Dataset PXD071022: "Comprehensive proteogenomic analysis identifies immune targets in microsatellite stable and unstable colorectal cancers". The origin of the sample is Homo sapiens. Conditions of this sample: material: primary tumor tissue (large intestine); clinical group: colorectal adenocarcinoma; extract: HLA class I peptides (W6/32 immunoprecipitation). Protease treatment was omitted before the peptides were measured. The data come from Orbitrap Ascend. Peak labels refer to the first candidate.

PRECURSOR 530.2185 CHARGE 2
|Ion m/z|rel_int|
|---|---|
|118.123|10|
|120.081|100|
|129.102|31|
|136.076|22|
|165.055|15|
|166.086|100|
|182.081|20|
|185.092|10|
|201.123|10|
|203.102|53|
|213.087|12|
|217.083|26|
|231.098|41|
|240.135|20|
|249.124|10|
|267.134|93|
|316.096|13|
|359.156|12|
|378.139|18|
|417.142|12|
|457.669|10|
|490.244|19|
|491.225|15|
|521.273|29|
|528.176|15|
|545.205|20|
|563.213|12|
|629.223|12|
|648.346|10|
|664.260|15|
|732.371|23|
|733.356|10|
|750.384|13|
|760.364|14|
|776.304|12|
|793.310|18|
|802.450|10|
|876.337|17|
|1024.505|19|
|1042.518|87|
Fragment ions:
ion	m/z
y1 +F	166.086
y2 +T	267.134
b2 +TE	231.098
b3 +Q	359.156
b5 +GM[Oxidation]	563.213
b6 +T	664.260
b7 +E	793.310
y2-H2O	249.124
b2-H2O	213.087
b5-H2O	545.205
b8-H2O	876.337
a2	203.102
F immonium	120.081
Best candidate: TEQGM[Oxidation]TETF
Reliability: confident, 99%
PTMs: oxidation on M5
Elemental formula: C43H66N10O19S
Explained intensity: 50%
Bonds covered: 6 of 8
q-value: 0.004
From protein: RNA-splicing ligase RtcB homolog (RTCB, Q9Y3I0)
Protein positions: 415-423
Taxon: Homo sapiens
Measured neutral mass: 1058.422 Da